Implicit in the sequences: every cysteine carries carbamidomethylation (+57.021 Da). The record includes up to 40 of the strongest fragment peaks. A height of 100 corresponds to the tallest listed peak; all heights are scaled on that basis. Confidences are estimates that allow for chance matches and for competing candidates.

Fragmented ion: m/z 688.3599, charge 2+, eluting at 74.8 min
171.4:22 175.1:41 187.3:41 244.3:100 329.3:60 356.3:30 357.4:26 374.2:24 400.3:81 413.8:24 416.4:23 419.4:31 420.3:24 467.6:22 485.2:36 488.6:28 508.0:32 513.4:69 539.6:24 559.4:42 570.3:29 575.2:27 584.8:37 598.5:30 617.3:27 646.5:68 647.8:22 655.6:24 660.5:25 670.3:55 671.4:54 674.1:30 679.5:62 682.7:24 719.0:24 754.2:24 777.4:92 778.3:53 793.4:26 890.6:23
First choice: GEGLQLMNLMLR with an M+1 precursor (confidence 0.55); or GEGLQ[Deamidated]LMNLMLR (confidence 0.25)
Peaks accounted for, taking the likeliest candidate:
171.4 22 n/a
175.1 41 y1
187.3 41 b2
244.3 100 b3
329.3 60 n/a
356.3 30 n/a
357.4 26 n/a
374.2 24 n/a
400.3 81 n/a
413.8 24 n/a
416.4 23 n/a
419.4 31 y3
420.3 24 n/a
467.6 22 n/a
485.2 36 b5
488.6 28 n/a
508.0 32 n/a
513.4 69 n/a
539.6 24 n/a
559.4 42 n/a
570.3 29 n/a
575.2 27 n/a
584.8 37 n/a
598.5 30 b6
617.3 27 n/a
646.5 68 y5
647.8 22 n/a
655.6 24 n/a
660.5 25 n/a
670.3 55 n/a
671.4 54 n/a
674.1 30 n/a
679.5 62 n/a
682.7 24 n/a
719.0 24 n/a
754.2 24 n/a
777.4 92 y6
778.3 53 y6 isotope
793.4 26 n/a
890.6 23 y7

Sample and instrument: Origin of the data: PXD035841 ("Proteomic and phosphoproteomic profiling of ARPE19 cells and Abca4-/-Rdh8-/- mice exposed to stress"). Species listed for the study: Homo sapiens and Mus musculus. Conditions of this sample: genotype: Abca4-/-Rdh8-/- double knockout; material: retina. Digest: trypsin. Run on Orbitrap Fusion Lumos, fragmented with HCD. Fragment tolerance: 0.5 m/z.